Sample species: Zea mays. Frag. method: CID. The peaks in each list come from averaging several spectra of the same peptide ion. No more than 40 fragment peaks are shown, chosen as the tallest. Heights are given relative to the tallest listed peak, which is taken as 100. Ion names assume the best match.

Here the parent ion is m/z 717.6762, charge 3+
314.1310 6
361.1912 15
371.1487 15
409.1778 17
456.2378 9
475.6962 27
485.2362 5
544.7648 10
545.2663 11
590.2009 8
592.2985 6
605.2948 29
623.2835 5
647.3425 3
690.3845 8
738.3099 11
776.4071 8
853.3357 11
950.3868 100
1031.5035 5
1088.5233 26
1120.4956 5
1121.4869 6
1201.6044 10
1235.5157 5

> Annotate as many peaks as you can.
361.19 (y2), 623.28 (y4), 738.31 (y5), 853.34 (y6), 950.39 (y7), 475.70 (y7²⁺), 1120.50 (y9), 1235.52 (y10), 409.18 (b4), 605.29 (b6), 1031.50 (b10), 1088.52 (b11), 544.76 (b11²⁺), 1201.60 (b12), 592.30 (b12-H2O²⁺), 314.13 (int PTD), 371.15 (int PTDG), 590.20 (int PDDFD), 545.27 (b11²⁺ M+1), 1121.49 (y9 M+1)

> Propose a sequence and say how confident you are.
AHEAPVLPTDGLPDDFDWR, confident

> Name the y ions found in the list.
y2, y4, y5, y6, y7, y9 and y10.